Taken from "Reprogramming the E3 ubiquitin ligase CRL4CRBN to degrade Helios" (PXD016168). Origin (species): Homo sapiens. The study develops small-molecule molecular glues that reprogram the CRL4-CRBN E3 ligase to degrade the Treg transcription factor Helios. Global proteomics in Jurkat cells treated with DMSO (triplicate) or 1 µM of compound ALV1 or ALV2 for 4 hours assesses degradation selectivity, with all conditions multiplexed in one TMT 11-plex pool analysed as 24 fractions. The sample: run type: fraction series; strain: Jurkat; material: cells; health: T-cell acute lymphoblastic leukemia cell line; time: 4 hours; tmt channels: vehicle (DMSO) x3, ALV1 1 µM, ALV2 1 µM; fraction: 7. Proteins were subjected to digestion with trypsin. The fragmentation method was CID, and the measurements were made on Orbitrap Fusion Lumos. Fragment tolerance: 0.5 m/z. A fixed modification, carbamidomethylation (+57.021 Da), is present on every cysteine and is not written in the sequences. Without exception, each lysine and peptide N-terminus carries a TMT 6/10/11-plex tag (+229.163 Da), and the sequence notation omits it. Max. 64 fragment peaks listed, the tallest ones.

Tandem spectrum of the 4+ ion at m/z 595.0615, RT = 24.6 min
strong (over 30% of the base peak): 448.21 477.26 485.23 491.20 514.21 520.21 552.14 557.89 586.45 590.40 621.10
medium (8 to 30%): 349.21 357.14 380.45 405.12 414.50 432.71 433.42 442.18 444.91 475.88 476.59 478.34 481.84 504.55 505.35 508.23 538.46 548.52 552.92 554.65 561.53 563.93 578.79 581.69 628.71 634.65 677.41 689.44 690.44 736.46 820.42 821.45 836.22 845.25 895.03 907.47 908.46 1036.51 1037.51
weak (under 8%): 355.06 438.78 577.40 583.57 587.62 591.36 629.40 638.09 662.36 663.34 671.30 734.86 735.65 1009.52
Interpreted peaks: 349.21 y3+; 477.26 y4+; 590.40 y5+; 689.44 y6+; 820.42 y7+; 907.47 y8+; 1036.51 y9+; 638.09 y11++; 578.79 y15+++; 380.45 b3++; 444.91 b4++; 621.10 b7++; 448.21 b8+++; 491.20 b9+++; 520.21 b10+++; 845.25 b11++; 563.93 b11+++; 634.65 b13+++; 662.36 b8-H2O++; 478.34 y4+ isotope; 591.36 y5+ isotope; 690.44 y6+ isotope
Peptide: GKDESQHTESMVLQSSR
Confidence in the match: 99%
Molecular formula: C92[13C]8H167N27[15N]2O35S; Calculated monoisotopic mass: 2376.2109 Da; Mass error: +2.5 ppm; Precursor neutral mass: 2376.217 Da; Residues the ladder does not order: G1-K2, S5-Q6, S15-R17